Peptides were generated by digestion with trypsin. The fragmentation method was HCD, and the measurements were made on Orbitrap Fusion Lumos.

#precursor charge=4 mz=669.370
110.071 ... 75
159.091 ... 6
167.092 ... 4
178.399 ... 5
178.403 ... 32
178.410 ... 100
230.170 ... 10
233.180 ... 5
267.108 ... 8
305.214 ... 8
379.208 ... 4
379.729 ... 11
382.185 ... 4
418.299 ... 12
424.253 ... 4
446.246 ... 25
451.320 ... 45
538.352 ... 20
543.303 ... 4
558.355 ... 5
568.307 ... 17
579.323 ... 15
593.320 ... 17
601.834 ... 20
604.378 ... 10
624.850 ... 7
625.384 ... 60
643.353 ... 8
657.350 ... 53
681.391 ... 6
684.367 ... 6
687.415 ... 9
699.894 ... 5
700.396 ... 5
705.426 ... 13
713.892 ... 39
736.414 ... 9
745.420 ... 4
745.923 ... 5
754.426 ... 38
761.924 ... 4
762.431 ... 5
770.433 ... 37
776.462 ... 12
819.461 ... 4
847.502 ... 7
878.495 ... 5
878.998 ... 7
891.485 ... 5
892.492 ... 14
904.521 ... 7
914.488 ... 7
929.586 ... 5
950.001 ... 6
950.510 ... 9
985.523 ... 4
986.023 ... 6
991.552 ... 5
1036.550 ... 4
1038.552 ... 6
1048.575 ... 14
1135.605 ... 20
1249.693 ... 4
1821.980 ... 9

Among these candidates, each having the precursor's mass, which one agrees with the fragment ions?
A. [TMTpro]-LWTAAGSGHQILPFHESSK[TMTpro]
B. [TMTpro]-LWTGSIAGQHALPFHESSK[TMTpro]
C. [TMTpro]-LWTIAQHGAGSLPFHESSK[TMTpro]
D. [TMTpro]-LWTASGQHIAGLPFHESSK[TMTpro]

(A)
Matched b and y ions: 29 for A, 19 for B, 19 for C and 24 for D.

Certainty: almost certain, 99%
Identified fragments: 451.320 [y1], 538.352 [y2], 625.384 [y3], 754.426 [y4], 891.485 [y5], 446.246 [y5(2+)], 1038.552 [y6], 1135.605 [y7], 568.307 [y7(2+)], 379.208 [y7(3+)], 624.850 [y8(2+)], 681.391 [y9(2+)], 745.420 [y10(2+)], 914.488 [y14(2+)], 950.001 [y15(2+)], 985.523 [y16(2+)], 418.299 [b1], 604.378 [b2], 705.426 [b3], 776.462 [b4], 847.502 [b5], 904.521 [b6], 991.552 [b7], 1048.575 [b8], 593.320 [b9(2+)], 657.350 [b10(2+)], 713.892 [b11(2+)], 770.433 [b12(2+)], 892.492 [b14(2+)], 736.414 [y4-H2O], 687.415 [b3-H2O], 761.924 [b12-NH3(2+)], 267.108 [HE internal], 382.185 [PFH internal], 110.071 [immonium H], 159.091 [immonium W], 305.214 [tag ion], 745.923 [y10(2+) iso1], 762.431 [b12-NH3(2+) iso1], 950.510 [y15(2+) iso1], 986.023 [y16(2+) iso1]